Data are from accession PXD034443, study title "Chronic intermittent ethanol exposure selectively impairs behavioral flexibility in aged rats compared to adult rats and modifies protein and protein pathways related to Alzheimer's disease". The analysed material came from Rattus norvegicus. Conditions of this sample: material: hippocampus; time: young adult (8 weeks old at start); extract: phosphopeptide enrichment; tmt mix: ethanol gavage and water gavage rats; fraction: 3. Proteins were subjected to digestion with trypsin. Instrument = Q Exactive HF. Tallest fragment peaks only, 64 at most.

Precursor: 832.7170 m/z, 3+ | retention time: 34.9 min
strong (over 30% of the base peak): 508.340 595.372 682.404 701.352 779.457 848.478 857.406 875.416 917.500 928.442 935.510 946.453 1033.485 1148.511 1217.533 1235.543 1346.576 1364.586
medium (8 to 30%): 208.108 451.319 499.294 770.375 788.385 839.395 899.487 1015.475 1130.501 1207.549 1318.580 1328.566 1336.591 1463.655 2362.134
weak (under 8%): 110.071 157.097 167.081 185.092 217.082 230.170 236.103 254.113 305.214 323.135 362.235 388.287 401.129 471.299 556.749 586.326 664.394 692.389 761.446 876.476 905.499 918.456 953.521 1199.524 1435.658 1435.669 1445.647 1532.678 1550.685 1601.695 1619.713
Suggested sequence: (tmtpro)-GHSDSSASDSEVS(ph)SPSSGK(tmtpro) (confidence 0.90)
Elemental formula: C85[13C]14H161N24[15N]4O44P
Matched intensity: 83%
Cleavages seen: 17 of 18
From protein: Protein phosphatase 4, regulatory subunit 2 (Ppp4r2, D4A8H5)
Position in protein: 211-229
Neutral mass: 2495.129 Da
Order not shown by the fragments: S13-S14
Peak assignments:
* 110.071 = imm(H)
* 157.097 = int(SP-CO)
* 167.081 = int(SP-H2O)
* 185.092 = int(SP)
* 217.082 = int(SE)
* 305.214 = intact tag
* 362.235 = b1
* 451.319 = y1
* 471.299 = a2
* 499.294 = b2
* 508.340 = y2
* 586.326 = b3
* 595.372 = y3
* 664.394 = y4-H2O
* 682.404 = y4
* 701.352 = b4
* 761.446 = y5-H2O
* 770.375 = b5-H2O
* 779.457 = y5
* 788.385 = b5
* 848.478 = y6-H2O
* 857.406 = b6-H2O
* 875.416 = b6
* 918.456 = a7
* 928.442 = b7-H2O
* 935.510 = y7-H3PO4
* 946.453 = b7
* 1015.475 = b8-H2O
* 1033.485 = b8
* 1130.501 = b9-H2O
* 1148.511 = b9
* 1207.549 = a10
* 1217.533 = b10-H2O
* 1235.543 = b10
* 1336.591 = a11
* 1346.576 = b11-H2O
* 1364.586 = b11
* 1435.658 = a12
* 1445.647 = b12-H2O
* 1463.655 = b12
* 1532.678 = b13-H3PO4
* 1550.685 = y12
* 1619.713 = b14-H3PO4